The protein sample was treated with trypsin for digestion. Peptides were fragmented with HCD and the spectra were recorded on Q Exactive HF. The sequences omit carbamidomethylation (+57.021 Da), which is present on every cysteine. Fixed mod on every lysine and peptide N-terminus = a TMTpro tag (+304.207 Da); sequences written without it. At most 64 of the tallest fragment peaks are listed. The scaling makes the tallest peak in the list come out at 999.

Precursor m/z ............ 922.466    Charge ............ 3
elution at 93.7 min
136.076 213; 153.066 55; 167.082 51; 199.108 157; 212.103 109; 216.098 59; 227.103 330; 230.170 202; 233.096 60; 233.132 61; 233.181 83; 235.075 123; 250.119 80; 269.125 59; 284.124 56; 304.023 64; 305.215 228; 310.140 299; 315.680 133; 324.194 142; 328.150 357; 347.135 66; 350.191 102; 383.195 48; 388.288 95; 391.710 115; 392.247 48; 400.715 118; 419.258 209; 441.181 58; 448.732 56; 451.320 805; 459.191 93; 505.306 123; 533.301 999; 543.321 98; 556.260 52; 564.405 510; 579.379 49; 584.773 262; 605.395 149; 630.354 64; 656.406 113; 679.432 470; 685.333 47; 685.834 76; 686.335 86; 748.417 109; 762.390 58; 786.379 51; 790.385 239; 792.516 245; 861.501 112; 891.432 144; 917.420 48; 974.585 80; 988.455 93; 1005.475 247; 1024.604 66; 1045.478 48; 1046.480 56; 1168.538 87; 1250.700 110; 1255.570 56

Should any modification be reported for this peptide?
Yes, the peptide is modified: oxidation on M9.

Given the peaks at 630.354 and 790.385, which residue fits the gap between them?
With a residue mass of 160.031, cysteine (C) with carbamidomethylation matches the gap of 160.031.

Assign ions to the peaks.
b_2 (533.301); y_1 (451.320); y_2 (564.405); y_3 (679.432); int PET (328.150); int PE (227.103); int PET-H2O (310.140); b_6 (1005.475); y_4 (792.516); b_4 (790.385); intact tag (305.215); Imm-Y (136.076); b_1 (419.258); int PE-CO (199.108); b_5 (891.432); int SM(ox) (235.075); a_2 (505.306); y_8 (1250.700); int NP (212.103); b_6-NH3 (988.455); int PETM (459.191); b_7 (1168.538); y_6 (1024.604); b_3 (630.354); int TM (233.096); int TN (216.098); a_4 (762.390); b_8 (1255.570)

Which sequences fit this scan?
  NNPCTNYSM(ox)LPETMIDLK (confidence 0.99)

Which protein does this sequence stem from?
Sulfotransferase 1E1 (Sult1e1, P52844), residues 234 to 251; the same sequence is also encoded elsewhere (other genes: 1).

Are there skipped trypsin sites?
No site was missed.

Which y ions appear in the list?
y1, y2, y3, y4, y6 and y8.